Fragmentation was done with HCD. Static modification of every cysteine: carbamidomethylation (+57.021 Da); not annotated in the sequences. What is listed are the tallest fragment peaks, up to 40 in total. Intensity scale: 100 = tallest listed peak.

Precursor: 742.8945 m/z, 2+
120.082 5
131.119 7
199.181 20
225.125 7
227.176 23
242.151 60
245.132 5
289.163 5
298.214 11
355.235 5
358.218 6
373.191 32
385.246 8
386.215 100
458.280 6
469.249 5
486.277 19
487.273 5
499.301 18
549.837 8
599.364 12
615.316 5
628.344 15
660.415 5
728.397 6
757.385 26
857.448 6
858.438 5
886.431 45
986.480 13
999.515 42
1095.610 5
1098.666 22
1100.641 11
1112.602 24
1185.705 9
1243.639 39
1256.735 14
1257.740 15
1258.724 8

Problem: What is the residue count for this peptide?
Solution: It has 13 residues.

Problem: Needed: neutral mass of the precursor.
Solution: 1483.774 Da, found by subtracting 1.00728 from the m/z and multiplying the difference by 2.

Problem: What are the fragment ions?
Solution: y3 = 289.163 | y4 = 386.215 | y5 = 499.301 | y6 = 628.344 | y7 = 757.385 | y8 = 886.431 | y9 = 999.515 | y10 = 1112.602 | y11 = 1243.639 | b2 = 242.151 | b3 = 373.191 | b4 = 486.277 | b5 = 599.364 | b7 = 857.448 | b2-NH3 = 225.125 | b4-NH3 = 469.249 | a4 = 458.280 | int LL-CO = 199.181 | int LL = 227.176 | int ML = 245.132 | int MLL = 358.218

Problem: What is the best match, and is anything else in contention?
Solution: LQMLLEEEIPGGR [99%]

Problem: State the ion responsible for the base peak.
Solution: The peak at m/z 386.215 is assigned to y4, which represents the last 4 residues (PGGR), charge 1+.

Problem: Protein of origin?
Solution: Abl interactor 2 (ABI2, Q9NYB9), residues 4 to 16.

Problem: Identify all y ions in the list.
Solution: y3, y4, y5, y6, y7, y8, y9, y10 and y11.

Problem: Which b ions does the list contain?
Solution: b2, b3, b4, b5 and b7.